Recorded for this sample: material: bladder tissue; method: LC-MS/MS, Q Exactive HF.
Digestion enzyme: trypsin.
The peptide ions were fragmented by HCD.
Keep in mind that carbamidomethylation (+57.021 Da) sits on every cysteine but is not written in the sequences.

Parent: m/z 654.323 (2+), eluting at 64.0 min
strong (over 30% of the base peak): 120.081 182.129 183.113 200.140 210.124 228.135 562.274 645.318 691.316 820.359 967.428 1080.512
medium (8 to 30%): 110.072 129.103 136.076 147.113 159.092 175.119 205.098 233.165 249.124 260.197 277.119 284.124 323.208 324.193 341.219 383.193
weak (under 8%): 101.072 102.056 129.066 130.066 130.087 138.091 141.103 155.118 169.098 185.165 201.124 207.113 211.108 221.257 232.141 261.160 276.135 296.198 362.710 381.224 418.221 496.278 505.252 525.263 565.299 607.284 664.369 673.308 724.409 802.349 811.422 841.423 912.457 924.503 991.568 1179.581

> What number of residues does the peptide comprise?
Number of residues: 11.

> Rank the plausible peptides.
QVIFEEGSWGR
Match probability: 99%

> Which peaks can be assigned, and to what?
101.072 a1, 102.056 imm. E, 120.081 imm. F, 159.092 imm. W, 175.119 y1, 200.140 a2, 210.124 b2-H2O, 211.108 b2-NH3, 228.135 b2, 232.141 y2, 233.165 int. IF-CO, 249.124 int. FE-CO, 261.160 int. IF, 277.119 int. FE, 323.208 b3-H2O, 324.193 b3-NH3, 341.219 b3, 418.221 y3, 505.252 y4, 562.274 y5, 645.318 prec-H2O²⁺, 673.308 y6-H2O, 691.316 y6, 802.349 y7-H2O, 820.359 y7, 967.428 y8, 1080.512 y9, 1179.581 y10

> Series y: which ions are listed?
y1, y2, y3, y4, y5, y6, y7, y8, y9 and y10.

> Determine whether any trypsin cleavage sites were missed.
Count: 0.